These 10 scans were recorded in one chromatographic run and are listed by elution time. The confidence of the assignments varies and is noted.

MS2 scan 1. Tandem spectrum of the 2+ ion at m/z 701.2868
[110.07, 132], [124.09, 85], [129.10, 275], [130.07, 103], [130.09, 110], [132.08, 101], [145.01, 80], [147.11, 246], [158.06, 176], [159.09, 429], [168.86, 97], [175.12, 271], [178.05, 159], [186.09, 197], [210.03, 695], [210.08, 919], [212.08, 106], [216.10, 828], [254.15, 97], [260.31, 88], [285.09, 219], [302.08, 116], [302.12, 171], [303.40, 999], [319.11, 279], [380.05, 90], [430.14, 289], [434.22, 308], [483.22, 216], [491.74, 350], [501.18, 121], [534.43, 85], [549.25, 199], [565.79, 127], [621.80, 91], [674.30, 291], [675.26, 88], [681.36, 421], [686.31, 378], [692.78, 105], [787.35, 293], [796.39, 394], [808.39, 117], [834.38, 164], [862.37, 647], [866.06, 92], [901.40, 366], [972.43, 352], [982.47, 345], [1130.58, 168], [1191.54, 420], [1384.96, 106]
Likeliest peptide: C[+39.9949]TGQANTHDC[+57.0215]VR
Assignment confidence: leaning, 70%
Fragment matches:
ion	m/z
y1	175.12
y3	434.22
y4	549.25
y5	686.31
y6	787.35
y7	901.40
y8	972.43
b3	302.08
b4	430.14
b5	501.18
prec-NH3²⁺	692.78
imm H	110.07

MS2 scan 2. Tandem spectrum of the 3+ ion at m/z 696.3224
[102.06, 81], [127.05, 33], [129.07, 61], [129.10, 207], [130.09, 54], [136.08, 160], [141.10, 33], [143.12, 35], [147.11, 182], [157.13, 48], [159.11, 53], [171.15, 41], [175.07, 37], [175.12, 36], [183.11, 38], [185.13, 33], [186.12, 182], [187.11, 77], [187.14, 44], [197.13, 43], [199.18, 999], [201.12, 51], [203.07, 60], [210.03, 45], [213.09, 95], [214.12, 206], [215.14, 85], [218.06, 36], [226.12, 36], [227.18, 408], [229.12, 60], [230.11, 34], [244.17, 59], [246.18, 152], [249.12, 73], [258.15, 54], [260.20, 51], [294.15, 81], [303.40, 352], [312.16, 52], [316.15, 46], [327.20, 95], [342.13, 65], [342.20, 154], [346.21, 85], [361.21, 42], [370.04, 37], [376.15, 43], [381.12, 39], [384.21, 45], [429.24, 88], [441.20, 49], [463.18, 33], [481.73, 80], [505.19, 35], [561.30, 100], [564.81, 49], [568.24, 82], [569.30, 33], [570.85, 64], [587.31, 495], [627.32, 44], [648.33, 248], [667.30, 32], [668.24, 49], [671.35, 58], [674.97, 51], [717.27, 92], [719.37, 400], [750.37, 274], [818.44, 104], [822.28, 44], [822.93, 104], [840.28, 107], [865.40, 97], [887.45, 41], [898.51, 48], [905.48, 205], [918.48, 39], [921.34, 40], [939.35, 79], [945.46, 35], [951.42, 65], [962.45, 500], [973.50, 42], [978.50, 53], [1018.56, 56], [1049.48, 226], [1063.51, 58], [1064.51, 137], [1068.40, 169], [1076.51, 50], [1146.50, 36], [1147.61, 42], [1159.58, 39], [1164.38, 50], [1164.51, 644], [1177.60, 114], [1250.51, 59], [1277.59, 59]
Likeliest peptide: C[+57.0215]GYTGEDGVEISVASSQAQK at M+1
Assignment confidence: confident, 99%
Organism: Drosophila melanogaster
Fragment matches:
ion	m/z
y1	147.11
y3	346.21
y5	561.30
y6	648.33
y7	719.37
y8	818.44
y9	905.48
y10	1018.56
y11	1147.61
b2	218.06
b3	381.12
b6	668.24
b8	840.28
b9	939.35
b10	1068.40
y1-H2O	129.10
y1-NH3	130.09
y2-NH3	258.15
y9-H2O	887.45
b8-H2O	822.28
b9-H2O	921.34
b12-H2O	1250.51
int(VEI)	342.20
int(VEIS)	429.24
imm E	102.06
imm Y	136.08

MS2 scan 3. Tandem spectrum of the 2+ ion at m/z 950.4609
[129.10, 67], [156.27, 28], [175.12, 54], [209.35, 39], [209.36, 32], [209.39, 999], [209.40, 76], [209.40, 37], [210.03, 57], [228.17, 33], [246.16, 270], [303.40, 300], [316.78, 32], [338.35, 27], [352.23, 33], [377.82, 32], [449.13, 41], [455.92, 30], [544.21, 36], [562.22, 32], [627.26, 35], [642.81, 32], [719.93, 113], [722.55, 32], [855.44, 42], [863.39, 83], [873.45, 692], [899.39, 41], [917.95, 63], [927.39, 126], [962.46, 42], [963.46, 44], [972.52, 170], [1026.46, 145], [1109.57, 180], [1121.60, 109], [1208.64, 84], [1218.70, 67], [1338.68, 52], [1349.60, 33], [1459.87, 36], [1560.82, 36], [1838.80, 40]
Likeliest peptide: DM[+15.9949]EGLEVHVPSTINDAR at M+1
Assignment confidence: confident, 99%
Organism: Drosophila melanogaster
Fragment matches:
ion	m/z
y1	175.12
y2	246.16
y8	873.45
y9	972.52
y10	1109.57
y11	1208.64
b4	449.13
b5	562.22
b8	927.39
b9	1026.46
y8-H2O	855.44
b5-H2O	544.21
b6-CH4SO	627.26
b8-CH4SO	863.39
b9-CH4SO	962.46
a8	899.39
prec-CH4SO²⁺	917.95
b9-CH4SO+i	963.46

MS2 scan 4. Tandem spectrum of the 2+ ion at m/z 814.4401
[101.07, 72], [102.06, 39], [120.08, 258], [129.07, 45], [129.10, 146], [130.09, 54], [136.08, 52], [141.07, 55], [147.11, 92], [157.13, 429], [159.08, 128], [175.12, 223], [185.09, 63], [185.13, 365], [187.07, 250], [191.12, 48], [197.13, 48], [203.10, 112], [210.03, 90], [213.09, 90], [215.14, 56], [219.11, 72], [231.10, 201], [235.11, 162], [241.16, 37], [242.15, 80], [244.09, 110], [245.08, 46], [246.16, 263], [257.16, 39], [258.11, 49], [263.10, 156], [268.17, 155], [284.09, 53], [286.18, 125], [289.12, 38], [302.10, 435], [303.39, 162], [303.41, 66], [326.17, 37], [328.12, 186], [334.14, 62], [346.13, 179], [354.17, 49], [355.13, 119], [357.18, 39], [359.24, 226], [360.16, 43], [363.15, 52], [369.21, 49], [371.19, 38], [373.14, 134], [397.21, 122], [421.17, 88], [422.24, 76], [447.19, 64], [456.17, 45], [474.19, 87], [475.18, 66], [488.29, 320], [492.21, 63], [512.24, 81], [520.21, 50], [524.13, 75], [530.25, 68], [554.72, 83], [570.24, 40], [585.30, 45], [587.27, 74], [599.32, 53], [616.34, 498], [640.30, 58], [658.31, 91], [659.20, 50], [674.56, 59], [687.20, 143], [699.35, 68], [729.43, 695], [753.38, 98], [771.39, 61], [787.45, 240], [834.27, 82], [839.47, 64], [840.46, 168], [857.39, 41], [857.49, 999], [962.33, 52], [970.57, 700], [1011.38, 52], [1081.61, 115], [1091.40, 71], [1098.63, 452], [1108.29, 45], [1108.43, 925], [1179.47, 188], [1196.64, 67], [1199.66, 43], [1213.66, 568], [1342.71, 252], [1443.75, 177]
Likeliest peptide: ALTEDQLQLQELAR
Assignment confidence: confident, 99%
Organism: Drosophila melanogaster
Fragment matches:
ion	m/z
y1	175.12
y2	246.16
y3	359.24
y4	488.29
y5	616.34
y6	729.43
y7	857.49
y8	970.57
y9	1098.63
y10	1213.66
y11	1342.71
y12	1443.75
b2	185.13
b3	286.18
b5	530.25
b6	658.31
b7	771.39
y5-NH3	599.32
y7-H2O	839.47
y7-NH3	840.46
y9-NH3	1081.61
y10-NH3	1196.64
b3-H2O	268.17
b4-H2O	397.21
b5-H2O	512.24
b6-H2O	640.30
b7-H2O	753.38
a2	157.13
int(LT-H2O)	197.13
int(TE-CO)	203.10
int(TE-H2O)	213.09
int(LT)	215.14
int(TE)	231.10
int(QL)	242.15
int(DQ)	244.09
int(ED)	245.08
int(QE)	258.11
int(TED-H2O)	328.12
int(TED)	346.13
int(EDQ-H2O)	355.13
int(DQL)	357.18
int(LQE)	371.19
int(EDQ)	373.14
int(TEDQ)	474.19
imm Q	101.07
imm E	102.06

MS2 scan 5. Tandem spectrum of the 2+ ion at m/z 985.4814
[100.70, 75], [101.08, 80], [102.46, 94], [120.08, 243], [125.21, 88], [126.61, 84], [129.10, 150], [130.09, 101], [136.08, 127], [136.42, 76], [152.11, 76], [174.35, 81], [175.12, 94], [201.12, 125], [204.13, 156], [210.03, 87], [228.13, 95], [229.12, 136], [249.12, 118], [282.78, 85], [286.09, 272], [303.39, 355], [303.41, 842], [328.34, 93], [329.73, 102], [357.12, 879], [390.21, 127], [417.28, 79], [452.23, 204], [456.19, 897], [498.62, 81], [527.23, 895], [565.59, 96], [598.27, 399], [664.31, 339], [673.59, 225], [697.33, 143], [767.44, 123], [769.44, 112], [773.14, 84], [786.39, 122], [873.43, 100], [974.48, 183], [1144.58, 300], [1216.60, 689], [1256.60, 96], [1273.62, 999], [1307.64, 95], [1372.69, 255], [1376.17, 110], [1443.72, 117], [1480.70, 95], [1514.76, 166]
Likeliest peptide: [+27.9949]-C[+57.0215]PAVAAVGPVENLPDYNR
Assignment confidence: fairly confident, 90%
Organism: Drosophila melanogaster
Fragment matches:
ion	m/z
y1	175.12
y3	452.23
y5	664.31
y10	1216.60
y11	1273.62
y12	1372.69
y13	1443.72
y14	1514.76
b2	286.09
b3	357.12
b4	456.19
b5	527.23
b6	598.27
b7	697.33
y7-H2O	873.43
y11-NH3	1256.60
int(VE-CO)	201.12
int(NL)	228.13
int(VE)	229.12
imm Y	136.08

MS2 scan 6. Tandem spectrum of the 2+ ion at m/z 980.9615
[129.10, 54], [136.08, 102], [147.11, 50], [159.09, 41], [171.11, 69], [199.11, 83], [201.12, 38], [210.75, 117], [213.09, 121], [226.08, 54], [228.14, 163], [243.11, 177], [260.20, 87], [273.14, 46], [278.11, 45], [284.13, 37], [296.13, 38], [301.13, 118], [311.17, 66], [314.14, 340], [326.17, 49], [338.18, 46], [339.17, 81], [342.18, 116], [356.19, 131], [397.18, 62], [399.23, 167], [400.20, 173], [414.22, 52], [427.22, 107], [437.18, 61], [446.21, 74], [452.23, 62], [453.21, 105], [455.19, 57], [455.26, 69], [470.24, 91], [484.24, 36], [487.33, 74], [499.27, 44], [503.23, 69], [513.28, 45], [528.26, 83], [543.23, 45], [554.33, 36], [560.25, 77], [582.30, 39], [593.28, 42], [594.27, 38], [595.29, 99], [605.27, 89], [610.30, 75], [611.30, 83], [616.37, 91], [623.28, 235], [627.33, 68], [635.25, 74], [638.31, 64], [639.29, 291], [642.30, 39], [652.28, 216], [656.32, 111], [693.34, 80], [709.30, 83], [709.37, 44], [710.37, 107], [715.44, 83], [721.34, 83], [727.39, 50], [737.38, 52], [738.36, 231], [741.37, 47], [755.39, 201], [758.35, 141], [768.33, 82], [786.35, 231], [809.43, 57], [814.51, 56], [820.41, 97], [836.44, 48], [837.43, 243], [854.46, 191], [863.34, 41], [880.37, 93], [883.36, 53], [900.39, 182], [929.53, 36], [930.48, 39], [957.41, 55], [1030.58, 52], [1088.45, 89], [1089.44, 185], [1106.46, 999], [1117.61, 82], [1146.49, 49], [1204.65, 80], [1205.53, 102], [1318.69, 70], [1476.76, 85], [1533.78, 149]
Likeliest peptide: QNINWVVPEGGGGPAYNGM at M+1
Assignment confidence: confident, 98%
Organism: Drosophila melanogaster
Fragment matches:
ion	m/z
y6	652.28
y7	709.30
y10	880.37
y12	1106.46
y13	1205.53
b2	243.11
b3	356.19
b4	470.24
b5	656.32
b6	755.39
b7	854.46
y6-NH3	635.25
y10-NH3	863.34
y12-H2O	1088.45
y12-NH3	1089.44
b2-NH3	226.08
b3-H2O	338.18
b3-NH3	339.17
b4-H2O	452.23
b4-NH3	453.21
b5-H2O	638.31
b5-NH3	639.29
b6-H2O	737.38
b6-NH3	738.36
b7-H2O	836.44
b7-NH3	837.43
a6	727.39
int(NI)	228.14
int(NW-CO)	273.14
int(YN)	278.11
int(PEG)	284.13
int(NW)	301.13
int(VPE)	326.17
int(NIN)	342.18
int(NWV)	400.20
int(INW)	414.22
int(PAYN)	446.21
int(PEGGGG)	455.19
int(NWVV)	499.27
int(PAYNG)	503.23
int(INWV)	513.28
int(NINW)	528.26
imm Y	136.08
imm W	159.09

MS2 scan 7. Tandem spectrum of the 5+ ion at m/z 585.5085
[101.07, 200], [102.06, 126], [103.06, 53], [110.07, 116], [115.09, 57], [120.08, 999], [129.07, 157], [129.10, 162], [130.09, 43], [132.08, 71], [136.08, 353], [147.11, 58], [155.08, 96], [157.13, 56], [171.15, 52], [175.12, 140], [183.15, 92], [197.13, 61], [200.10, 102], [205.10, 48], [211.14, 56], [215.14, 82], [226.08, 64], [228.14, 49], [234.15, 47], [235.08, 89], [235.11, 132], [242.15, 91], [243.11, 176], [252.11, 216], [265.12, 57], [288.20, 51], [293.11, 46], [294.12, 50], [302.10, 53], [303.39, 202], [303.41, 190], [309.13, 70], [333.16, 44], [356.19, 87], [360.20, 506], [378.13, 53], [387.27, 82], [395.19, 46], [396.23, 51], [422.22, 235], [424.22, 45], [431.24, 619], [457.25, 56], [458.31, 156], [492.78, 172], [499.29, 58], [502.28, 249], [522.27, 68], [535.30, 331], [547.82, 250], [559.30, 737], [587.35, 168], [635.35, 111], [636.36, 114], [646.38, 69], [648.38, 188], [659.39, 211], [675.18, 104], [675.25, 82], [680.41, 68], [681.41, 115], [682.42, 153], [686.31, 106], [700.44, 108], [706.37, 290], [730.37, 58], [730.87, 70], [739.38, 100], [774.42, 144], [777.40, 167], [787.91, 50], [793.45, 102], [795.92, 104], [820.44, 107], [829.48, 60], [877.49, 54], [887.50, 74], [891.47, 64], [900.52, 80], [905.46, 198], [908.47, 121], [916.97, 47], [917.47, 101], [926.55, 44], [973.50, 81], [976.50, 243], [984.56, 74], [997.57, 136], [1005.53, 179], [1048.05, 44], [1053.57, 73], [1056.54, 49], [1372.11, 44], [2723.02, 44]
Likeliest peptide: NHGIILGDANKENTLNQLAGAAFGAAGQR at M+2
Assignment confidence: fairly confident, 95%
Fragment matches:
ion	m/z
y1	175.12
y3	360.20
y4	431.24
y5	502.28
y6	559.30
y7	706.37
y8	777.40
y10	905.46
y11	976.50
b2	252.11
b3	309.13
b4	422.22
b5	535.30
b6	648.38
b8	820.44
b9	891.47
b10	1005.53
b14²⁺	739.38
b15²⁺	795.92
b17²⁺	916.97
b2-NH3	235.08
b14-H2O²⁺	730.37
b14-NH3²⁺	730.87
int(AG)	129.07
int(TL-H2O)	197.13
int(AGA)	200.10
int(FG)	205.10
int(TL)	215.14
int(LN)	228.14
int(QL)	242.15
int(NQ)	243.11
int(LNQ)	356.19
imm Q	101.07
imm E	102.06
imm H	110.07
imm F	120.08
b17²⁺+i	917.47

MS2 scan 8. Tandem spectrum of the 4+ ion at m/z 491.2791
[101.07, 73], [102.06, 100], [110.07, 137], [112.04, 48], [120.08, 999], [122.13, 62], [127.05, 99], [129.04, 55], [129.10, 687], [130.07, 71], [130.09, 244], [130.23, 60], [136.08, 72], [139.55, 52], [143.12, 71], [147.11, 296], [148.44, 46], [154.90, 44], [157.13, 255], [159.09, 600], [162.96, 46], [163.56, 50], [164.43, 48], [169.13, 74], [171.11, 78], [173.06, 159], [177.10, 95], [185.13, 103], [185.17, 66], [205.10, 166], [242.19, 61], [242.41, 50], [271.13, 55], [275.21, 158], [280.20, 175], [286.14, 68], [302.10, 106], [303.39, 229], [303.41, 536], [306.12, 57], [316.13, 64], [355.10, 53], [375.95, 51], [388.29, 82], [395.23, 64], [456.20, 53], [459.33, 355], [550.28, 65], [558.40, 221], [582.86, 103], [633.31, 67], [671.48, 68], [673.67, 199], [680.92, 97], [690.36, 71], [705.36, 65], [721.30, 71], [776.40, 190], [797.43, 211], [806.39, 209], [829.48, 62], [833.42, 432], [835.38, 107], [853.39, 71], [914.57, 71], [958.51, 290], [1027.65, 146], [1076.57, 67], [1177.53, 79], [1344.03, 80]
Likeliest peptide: IGDEWPVHLDQLVALKK at M+1
Assignment confidence: confident, 99%
Organism: Drosophila melanogaster
Fragment matches:
ion	m/z
y1	147.11
y2	275.21
y3	388.29
y4	459.33
y5	558.40
y6	671.48
y8	914.57
y9	1027.65
y10²⁺	582.86
y12²⁺	680.92
b2	171.11
b3	286.14
y1-H2O	129.10
y1-NH3	130.09
y14-H2O²⁺	829.48
a2	143.12
int(GDE)	302.10
int(PVHLDQ)	690.36
imm Q	101.07
imm E	102.06
imm H	110.07
imm W	159.09

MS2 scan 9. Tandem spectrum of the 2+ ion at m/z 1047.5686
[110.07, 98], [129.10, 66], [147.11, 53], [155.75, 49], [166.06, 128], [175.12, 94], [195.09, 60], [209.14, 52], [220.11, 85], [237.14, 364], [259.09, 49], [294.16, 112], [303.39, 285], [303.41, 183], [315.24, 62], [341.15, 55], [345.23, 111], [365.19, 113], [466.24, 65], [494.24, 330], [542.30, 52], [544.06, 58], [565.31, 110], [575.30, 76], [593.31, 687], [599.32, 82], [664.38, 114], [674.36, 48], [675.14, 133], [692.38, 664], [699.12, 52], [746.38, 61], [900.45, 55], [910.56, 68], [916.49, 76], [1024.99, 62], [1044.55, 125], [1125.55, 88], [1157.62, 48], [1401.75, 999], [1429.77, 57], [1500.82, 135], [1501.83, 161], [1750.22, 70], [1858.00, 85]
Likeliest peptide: VHGAEVVPFLQGLATNDVAR at M+1
Assignment confidence: confident, 99%
Organism: Drosophila melanogaster
Fragment matches:
ion	m/z
y1	175.12
y3	345.23
y7	746.38
y9	916.49
y10	1044.55
y11	1157.62
y13	1401.75
y14	1500.82
b2	237.14
b3	294.16
b4	365.19
b5	494.24
b6	593.31
b7	692.38
b6-H2O	575.30
b15-H2O	1501.83
a2	209.14
a5	466.24
a6	565.31
a7	664.38
int(HG)	195.09
imm H	110.07

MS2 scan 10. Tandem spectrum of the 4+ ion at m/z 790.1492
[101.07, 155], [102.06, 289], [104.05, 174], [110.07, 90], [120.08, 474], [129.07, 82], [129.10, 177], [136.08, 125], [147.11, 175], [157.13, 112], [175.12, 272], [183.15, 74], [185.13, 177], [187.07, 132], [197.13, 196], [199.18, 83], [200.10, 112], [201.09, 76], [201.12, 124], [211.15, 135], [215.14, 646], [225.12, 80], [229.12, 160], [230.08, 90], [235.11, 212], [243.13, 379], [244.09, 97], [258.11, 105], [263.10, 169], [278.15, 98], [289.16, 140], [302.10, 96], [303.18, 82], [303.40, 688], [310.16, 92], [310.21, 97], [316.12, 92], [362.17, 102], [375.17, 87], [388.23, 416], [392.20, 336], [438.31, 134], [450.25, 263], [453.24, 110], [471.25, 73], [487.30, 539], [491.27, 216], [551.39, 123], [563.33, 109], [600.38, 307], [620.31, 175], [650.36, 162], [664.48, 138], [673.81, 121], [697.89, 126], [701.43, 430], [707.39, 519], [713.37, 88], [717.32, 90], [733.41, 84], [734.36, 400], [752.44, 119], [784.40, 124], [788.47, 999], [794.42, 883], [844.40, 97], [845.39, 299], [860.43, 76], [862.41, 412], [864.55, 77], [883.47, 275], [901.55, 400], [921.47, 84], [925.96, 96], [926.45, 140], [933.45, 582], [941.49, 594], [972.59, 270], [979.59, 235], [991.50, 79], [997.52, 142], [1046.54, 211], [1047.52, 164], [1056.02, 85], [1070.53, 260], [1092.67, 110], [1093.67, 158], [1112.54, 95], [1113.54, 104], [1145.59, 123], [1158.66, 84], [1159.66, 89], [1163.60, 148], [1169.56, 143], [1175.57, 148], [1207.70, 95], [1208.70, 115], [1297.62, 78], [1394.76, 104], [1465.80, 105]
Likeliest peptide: EIIDLEAHLEKTESEMIELAQNEVNMK at M+1
Assignment confidence: confident, 99%
Organism: Drosophila melanogaster
Fragment matches:
ion	m/z
y1	147.11
y2	278.15
y3	392.20
y4	491.27
y5	620.31
y6	734.36
y7	862.41
y8	933.45
y9	1046.54
y10	1175.57
b2	243.13
b4	471.25
b6	713.37
b7	784.40
b8	921.47
b10	1163.60
b17²⁺	991.50
b18²⁺	1056.02
y1-H2O	129.10
y3-NH3	375.17
y6-NH3	717.32
y7-H2O	844.40
y7-NH3	845.39
b2-H2O	225.12
b4-H2O	453.24
b10-H2O	1145.59
b15-H2O²⁺	860.43
b16-H2O²⁺	925.96
b16-NH3²⁺	926.45
a1	102.06
a2	215.14
imm Q	101.07
imm M	104.05
imm H	110.07

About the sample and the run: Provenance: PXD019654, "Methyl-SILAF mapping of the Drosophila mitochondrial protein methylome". Species of origin: Drosophila melanogaster. Peptides were produced with trypsin as the protease. Fragmentation was done with HCD.